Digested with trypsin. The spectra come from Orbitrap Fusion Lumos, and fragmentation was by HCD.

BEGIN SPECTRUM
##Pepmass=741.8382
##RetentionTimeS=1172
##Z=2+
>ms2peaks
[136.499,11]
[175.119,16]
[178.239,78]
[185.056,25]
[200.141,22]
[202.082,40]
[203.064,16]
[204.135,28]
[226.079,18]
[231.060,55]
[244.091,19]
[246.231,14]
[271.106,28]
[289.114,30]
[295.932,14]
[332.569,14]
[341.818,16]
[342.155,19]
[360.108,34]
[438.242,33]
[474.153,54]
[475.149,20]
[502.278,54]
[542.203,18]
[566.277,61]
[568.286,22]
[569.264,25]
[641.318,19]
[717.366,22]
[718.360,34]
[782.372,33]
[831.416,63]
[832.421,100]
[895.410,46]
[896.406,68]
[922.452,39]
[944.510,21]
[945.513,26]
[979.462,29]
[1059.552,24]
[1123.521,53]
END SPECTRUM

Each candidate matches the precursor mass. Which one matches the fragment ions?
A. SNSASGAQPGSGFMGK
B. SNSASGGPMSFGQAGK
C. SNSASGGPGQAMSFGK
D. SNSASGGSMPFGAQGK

Candidate C, SNSASGGPGQAMSFGK. Compare the matched b and y ions: 5 for A, 6 for B, 8 for C and 6 for D.

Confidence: 99%
Ion assignments: {"y2+": 204.135, "y4+": 438.242, "y5+": 569.264, "y9+": 922.452, "y10+": 979.462, "y12+": 1123.521, "b2+": 202.082, "b3+": 289.114, "b2-NH3+": 185.056, "b3-H2O+": 271.106}